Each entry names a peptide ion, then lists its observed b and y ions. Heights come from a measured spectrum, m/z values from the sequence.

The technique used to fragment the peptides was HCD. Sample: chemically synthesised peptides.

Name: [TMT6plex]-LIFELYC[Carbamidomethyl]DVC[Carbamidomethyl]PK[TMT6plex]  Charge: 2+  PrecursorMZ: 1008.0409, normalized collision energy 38
mz[343.2543]=70 b1+|mz[376.2757]=17 y1+|mz[456.3383]=48 b2+|mz[473.3285]=100 y2+|mz[603.4067]=23 b3+|mz[633.3591]=31 y3+|mz[732.4493]=71 b4+|mz[845.5334]=30 b5+|mz[847.4545]=8 y5+|mz[1007.4852]=12 y6+
mz[1168.6274]=3 b7+|mz[1170.5485]=9 y7+|mz[1283.6543]=21 b8+|mz[1382.7228]=4 b9+|mz[1412.6752]=3 y9+|mz[1542.7534]=2 b10+|mz[1559.7435]=3 y10+|mz[1672.8276]=2 y11+

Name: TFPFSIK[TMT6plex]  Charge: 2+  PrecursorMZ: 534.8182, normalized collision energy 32
mz[249.1234]=10 b2+|mz[346.1761]=1 b3+|mz[362.2338]=3 y4++|mz[376.2757]=51 y1+|mz[410.7601]=100 y5++|mz[484.2943]=3 y6++|mz[489.3598]=38 y2+|mz[576.3918]=91 y3+|mz[723.4603]=34 y4+|mz[820.5130]=32 y5+

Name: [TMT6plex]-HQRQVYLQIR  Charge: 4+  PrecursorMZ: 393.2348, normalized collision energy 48
mz[175.1190]=64 y1+|mz[184.1182]=14 b1++|mz[217.8011]=8 b3+++|mz[248.1475]=5 b2++|mz[260.4873]=5 b4+++|mz[288.2030]=27 y2+|mz[326.1980]=100 b3++|mz[367.2291]=26 b1+|mz[390.2273]=41 b4++|mz[416.2616]=19 y3+
mz[439.7615]=5 b5++|mz[495.2877]=8 b2+|mz[529.3456]=6 y4+|mz[651.3888]=3 b3+|mz[692.4090]=2 y5+|mz[779.4474]=1 b4+

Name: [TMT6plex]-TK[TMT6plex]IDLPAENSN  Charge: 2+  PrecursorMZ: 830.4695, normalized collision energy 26
mz[133.0608]=2 y1+|mz[220.0928]=7 y2+|mz[331.2179]=4 b1+|mz[334.1357]=6 y3+|mz[463.1783]=3 y4+|mz[515.3391]=23 b5++|mz[563.8654]=12 b6++|mz[599.3840]=21 b7++|mz[631.2682]=48 y6+|mz[663.9053]=59 b8++
mz[688.4758]=6 b2+|mz[720.9268]=82 b9++|mz[744.3522]=53 y7+|mz[764.4427]=100 b10++|mz[801.5599]=10 b3+|mz[859.3792]=3 y8+|mz[916.5868]=94 b4+|mz[1029.6709]=66 b5+|mz[1197.7607]=10 b7+|mz[1326.8033]=16 b8+
mz[1329.7212]=3 y10+|mz[1440.8462]=5 b9+

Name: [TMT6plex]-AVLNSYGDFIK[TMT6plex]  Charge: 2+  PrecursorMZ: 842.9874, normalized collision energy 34
mz[301.2073]=84 b1+|mz[376.2757]=97 y1+|mz[400.2757]=99 b2+|mz[489.3598]=28 y2+|mz[513.3598]=64 b3+|mz[627.4027]=40 b4+|mz[636.4282]=100 y3+|mz[714.4348]=27 b5+|mz[751.4551]=8 y4+|mz[808.4766]=34 y5+
mz[877.4981]=16 b6+|mz[934.5195]=7 b7+|mz[971.5400]=18 y6+|mz[1049.5465]=53 b8+|mz[1058.5720]=24 y7+|mz[1172.6149]=32 y8+|mz[1196.6149]=18 b9+|mz[1285.6990]=27 y9+|mz[1309.6990]=14 b10+|mz[1384.7673]=13 y10+

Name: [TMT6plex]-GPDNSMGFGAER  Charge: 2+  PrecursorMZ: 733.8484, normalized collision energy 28
mz[175.1190]=50 y1+|mz[499.2714]=100 b3+|mz[968.4254]=75 y9+|mz[1292.5779]=25 b11+

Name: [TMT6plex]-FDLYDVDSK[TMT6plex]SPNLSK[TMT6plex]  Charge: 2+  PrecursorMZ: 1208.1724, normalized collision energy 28
mz[376.2757]=36 y1+|mz[377.2386]=13 b1+|mz[463.3078]=24 y2+|mz[492.2656]=55 b2+|mz[576.3918]=11 y3+|mz[605.3496]=21 b3+|mz[659.9084]=80 y8++|mz[717.4219]=5 y9++|mz[766.9561]=55 y10++|mz[768.4130]=25 b4+
mz[771.4162]=5 b9++|mz[787.4875]=59 y5+|mz[814.9323]=9 b10++|mz[824.4695]=8 y11++|mz[874.5195]=43 y6+|mz[883.4399]=78 b5+|mz[906.0012]=9 y12++|mz[920.4801]=15 b12++|mz[962.5432]=61 y13++|mz[977.0221]=14 b13++
mz[982.5083]=16 b6+|mz[1020.0567]=17 y14++|mz[1020.5381]=18 b14++|mz[1097.5353]=100 b7+|mz[1184.5673]=9 b8+|mz[1231.7775]=12 y7+|mz[1318.8094]=99 y8+|mz[1433.8364]=19 y9+|mz[1532.9048]=43 y10+|mz[1541.8252]=16 b9+
mz[1628.8572]=22 b10+|mz[1647.9318]=15 y11+|mz[1810.9951]=9 y12+|mz[1924.0792]=7 y13+

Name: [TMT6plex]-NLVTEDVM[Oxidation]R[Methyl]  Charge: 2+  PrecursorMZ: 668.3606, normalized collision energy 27
mz[189.1346]=38 y1+|mz[344.2131]=36 b1+|mz[435.2384]=97 y3+|mz[457.2972]=34 b2+|mz[550.2654]=14 y4+|mz[556.3656]=45 b3+|mz[657.4133]=9 b4+|mz[780.3557]=25 y6+|mz[786.4559]=19 b5+|mz[879.4241]=25 y7+
mz[901.4828]=100 b6+|mz[992.5081]=15 y8+|mz[1000.5513]=18 b7+|mz[1147.5867]=18 b8+